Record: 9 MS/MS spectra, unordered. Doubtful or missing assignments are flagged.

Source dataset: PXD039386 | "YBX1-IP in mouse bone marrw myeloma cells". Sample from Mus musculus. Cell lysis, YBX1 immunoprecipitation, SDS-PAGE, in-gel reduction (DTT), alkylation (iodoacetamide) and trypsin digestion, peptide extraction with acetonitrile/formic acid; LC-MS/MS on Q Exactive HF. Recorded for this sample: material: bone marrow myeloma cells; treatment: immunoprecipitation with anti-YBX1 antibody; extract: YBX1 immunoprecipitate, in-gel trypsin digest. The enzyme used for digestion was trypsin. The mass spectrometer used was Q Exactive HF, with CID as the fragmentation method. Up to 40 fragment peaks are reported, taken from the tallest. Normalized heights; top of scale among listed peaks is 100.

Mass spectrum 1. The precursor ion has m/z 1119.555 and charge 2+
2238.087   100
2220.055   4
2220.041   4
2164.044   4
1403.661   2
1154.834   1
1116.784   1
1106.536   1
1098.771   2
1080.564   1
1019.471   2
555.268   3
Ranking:
1. NFH(+57.02)VFYQLLEGGEEETLR [25%]
2. (+57.02)-NFHVFYQLLEGGEEETLR [10%]
The fragments leave the site open.
What each peak is for the first candidate:
y9 1019.47
b4 555.27
b8 1106.54
prec 2238.09

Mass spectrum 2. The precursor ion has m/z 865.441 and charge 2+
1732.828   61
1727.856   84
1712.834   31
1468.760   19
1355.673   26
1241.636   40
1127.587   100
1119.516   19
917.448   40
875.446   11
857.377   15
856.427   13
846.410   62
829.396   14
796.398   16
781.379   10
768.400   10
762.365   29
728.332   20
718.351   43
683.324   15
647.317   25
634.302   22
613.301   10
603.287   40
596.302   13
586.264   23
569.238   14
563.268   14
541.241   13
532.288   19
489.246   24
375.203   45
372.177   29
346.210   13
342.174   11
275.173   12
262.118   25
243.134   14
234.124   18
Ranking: not identified

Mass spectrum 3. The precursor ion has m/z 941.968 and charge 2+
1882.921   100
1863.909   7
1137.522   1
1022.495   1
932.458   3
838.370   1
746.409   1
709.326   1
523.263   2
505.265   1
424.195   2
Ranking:
1. HSQAVE(+57.02)ELADQLEQTK [35%]
What each peak is:
y4 505.27
y6 746.41
b4 424.20
b5 523.26
b6 709.33
b7 838.37
b9 1022.50
b10 1137.52
prec 1882.92

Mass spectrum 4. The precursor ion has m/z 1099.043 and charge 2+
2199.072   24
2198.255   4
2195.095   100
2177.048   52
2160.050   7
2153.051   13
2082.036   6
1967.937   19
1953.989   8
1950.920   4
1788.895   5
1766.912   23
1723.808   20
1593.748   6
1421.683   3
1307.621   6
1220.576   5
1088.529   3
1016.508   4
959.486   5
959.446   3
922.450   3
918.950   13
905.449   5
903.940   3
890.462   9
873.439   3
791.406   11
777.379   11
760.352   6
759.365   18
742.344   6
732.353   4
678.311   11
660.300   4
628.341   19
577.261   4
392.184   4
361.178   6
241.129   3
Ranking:
1. DLYANTVLSGGT(-18.01)TMYPGIADR [45%]
2. DLYANTVLSGGTT(-18.01)MYPGIADR [45%]
The fragments leave the site open.
What each peak is for the first candidate:
y6 628.34
y7 791.41
y8 922.45
y12 1220.58
y13 1307.62
y20 2082.04
b3 392.18
b5 577.26
b6 678.31
b7 777.38
b8 890.46
b17 1723.81
y10-H2O 1088.53
y19-H2O 1950.92
b6-H2O 660.30
b7-H2O 759.37
b7-NH3 760.35
b8-NH3 873.44
b9-H2O 959.49
b10-H2O 1016.51

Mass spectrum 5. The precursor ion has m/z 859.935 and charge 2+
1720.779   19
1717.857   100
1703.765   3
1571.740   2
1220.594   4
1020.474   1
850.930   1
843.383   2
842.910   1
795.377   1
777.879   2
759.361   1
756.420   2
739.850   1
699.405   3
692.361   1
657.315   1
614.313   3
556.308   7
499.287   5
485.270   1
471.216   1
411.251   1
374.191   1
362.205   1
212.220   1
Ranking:
1. (+57.02)-LKGEATVSFDDPPSAK [30%]
2. LK(+57.02)GEATVSFDDPPSAK [5%]
The fragments leave the site open.
What each peak is for the first candidate:
y5 499.29
y6 614.31
b4 485.27
b5 556.31
b7 756.42
b15-H2O^2+ 777.88
prec-H2O^2+ 850.93

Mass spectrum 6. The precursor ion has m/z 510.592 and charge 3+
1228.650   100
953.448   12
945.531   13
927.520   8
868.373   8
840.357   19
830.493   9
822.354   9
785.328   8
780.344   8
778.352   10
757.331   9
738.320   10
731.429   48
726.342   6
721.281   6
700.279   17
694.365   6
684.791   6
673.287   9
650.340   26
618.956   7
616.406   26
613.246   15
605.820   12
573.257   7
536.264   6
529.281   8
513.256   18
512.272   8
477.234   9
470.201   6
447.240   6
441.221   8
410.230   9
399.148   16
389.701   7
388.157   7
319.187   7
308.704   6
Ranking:
1. TEAPE(+57.02)DVDLDLKK [55%]
2. (+57.02)-TEAPEDVDLDLKK [15%]
The fragments leave the site open.
What each peak is for the first candidate:
y5 616.41
y5^2+ 308.70
y6 731.43
y7 830.49
y8 945.53
y10 1228.65
y11^2+ 650.34
b6 700.28
y8-H2O 927.52
y10-H2O^2+ 605.82
internal PE(+57.02)D 399.15
internal PE(+57.02)DVD 613.25

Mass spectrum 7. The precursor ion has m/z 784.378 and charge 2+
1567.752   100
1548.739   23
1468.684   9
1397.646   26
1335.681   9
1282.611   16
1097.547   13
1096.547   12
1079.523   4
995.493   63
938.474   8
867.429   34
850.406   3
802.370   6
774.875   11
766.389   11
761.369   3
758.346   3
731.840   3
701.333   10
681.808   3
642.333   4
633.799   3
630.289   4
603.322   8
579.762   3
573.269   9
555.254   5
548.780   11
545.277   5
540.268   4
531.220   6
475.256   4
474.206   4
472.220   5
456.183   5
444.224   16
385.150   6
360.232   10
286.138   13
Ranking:
1. VADWTGATYQDK(+57.02)R [70%]
What each peak is:
y2 360.23
y3 475.26
y4 603.32
y5 766.39
y6 867.43
y7 938.47
y8 995.49
y9 1096.55
y9^2+ 548.78
y10 1282.61
y11 1397.65
y12 1468.68
b3 286.14
b4 472.22
b5 573.27
b6 630.29
b7 701.33
b8 802.37
y6-NH3 850.41
y9-NH3 1079.52
y9-NH3^2+ 540.27
b5-H2O 555.25
a4 444.22
prec 1567.75
y9 iso1 1097.55

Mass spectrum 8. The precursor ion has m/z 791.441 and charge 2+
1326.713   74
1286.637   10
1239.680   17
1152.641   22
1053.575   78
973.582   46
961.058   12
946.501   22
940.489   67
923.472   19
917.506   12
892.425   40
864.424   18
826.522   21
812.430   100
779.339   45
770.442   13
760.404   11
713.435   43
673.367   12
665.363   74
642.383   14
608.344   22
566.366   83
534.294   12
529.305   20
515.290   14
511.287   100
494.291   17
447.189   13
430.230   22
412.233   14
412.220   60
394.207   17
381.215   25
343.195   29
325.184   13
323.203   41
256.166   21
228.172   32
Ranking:
1. (+57.02)-VVSSVLQFGNISFK [70%]
What each peak is:
y3 381.22
y4 494.29
y5 608.34
y6 665.36
y7 812.43
y8 940.49
y9 1053.58
y10 1152.64
y11 1239.68
y12 1326.71
b2 256.17
b3 343.20
b4 430.23
b5 529.31
b6 642.38
b7 770.44
b8 917.51
y8-NH3 923.47
b3-H2O 325.18
b4-H2O 412.22
b5-H2O 511.29
a2 228.17

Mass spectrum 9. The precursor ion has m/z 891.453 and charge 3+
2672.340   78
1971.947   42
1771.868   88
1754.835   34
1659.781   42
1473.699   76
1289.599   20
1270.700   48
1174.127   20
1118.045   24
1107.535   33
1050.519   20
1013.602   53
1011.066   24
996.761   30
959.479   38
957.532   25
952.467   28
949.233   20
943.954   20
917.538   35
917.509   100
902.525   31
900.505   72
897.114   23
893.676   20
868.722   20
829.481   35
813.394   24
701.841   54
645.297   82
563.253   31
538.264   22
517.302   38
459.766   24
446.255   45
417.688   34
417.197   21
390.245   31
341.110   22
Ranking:
1. KLEGDSTDLSDQIAELQAQIAE(+57.02)LK [20%]
2. KLEGDSTDLSDQIAE(+57.02)LQAQIAELK [15%]
The fragments leave the site open.
What each peak is for the first candidate:
y3 446.26
y4 517.30
y7 829.48
y8 957.53
y11 1270.70
b9 959.48
b12 1289.60
b12^2+ 645.30
b13^2+ 701.84
b14 1473.70
internal STDL 417.20